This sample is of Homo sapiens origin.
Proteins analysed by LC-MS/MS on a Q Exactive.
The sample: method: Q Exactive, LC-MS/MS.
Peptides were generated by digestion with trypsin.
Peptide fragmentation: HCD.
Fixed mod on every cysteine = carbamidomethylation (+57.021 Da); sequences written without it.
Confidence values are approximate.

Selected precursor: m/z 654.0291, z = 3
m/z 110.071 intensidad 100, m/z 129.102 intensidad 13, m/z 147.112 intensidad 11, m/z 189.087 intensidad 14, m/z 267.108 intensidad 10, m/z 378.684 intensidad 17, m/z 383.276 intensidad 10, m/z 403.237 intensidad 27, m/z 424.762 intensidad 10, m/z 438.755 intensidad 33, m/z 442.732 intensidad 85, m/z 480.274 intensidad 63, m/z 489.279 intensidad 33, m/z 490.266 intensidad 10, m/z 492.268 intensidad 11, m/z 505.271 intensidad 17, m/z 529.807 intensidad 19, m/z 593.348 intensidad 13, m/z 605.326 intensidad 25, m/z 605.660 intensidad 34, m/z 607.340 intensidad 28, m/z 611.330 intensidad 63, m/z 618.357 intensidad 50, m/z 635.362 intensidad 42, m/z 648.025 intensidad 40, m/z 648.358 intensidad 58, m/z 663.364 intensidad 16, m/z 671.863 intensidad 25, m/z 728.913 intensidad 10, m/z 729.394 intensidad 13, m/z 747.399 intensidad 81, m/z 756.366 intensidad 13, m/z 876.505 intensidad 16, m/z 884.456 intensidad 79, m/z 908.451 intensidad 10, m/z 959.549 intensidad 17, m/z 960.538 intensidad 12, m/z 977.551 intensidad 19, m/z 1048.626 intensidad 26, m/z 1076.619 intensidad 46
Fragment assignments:
147.112: y1
505.271: y4
618.357: y5
747.399: y6
884.456: y7
442.732: y7 2+
492.268: y8 2+
663.364: y12 2+
383.276: b3
635.362: b5
403.237: b7 2+
876.505: b8
438.755: b8 2+
977.551: b9
489.279: b9 2+
1076.619: b10
607.340: b11 2+
671.863: b12 2+
129.102: y1-H2O
729.394: y6-H2O
959.549: b9-H2O
480.274: b9-H2O 2+
529.807: b10-H2O 2+
1048.626: a10
648.025: p-H2O 3+
648.358: p-NH3 3+
267.108: int. HE
110.071: immonium H
Best match: ILRHDIGATVHELSRDK, very high
PTMs: none | Calculated mass: 1959.0650 Da | Explained intensity: 81% | Cleavages seen: 10 of 16 | Protein: Phenylalanine-4-hydroxylase (PAH, P00439) | Order not fixed by the main ion series: I1-R3, H4-D5, I6-G7, S14-D16